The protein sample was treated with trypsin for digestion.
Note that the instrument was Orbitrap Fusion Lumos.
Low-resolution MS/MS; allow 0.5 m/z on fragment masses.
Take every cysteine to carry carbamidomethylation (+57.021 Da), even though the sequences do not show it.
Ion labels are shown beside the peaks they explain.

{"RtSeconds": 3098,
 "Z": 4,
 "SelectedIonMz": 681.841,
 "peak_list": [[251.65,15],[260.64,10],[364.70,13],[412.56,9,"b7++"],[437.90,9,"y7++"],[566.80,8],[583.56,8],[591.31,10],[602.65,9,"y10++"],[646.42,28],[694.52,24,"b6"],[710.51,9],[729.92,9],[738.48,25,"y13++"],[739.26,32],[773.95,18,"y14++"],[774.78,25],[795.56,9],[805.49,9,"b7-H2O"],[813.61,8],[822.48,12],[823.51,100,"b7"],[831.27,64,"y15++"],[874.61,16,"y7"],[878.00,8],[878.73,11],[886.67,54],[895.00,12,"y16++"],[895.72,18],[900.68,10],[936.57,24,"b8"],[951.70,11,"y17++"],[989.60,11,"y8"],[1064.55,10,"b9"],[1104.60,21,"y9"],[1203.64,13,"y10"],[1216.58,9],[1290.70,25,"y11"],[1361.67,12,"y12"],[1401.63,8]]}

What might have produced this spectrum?
- IHISDQELQNANASVDDSRLEELK: 99%

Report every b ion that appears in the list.
b6, b7, b8 and b9.

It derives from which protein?
E1 ubiquitin-activating enzyme (UBA1, A0A6J0U4P9), residues 808 to 831.

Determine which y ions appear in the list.
y7, y8, y9, y10, y11, y12, y13, y14, y15, y16 and y17.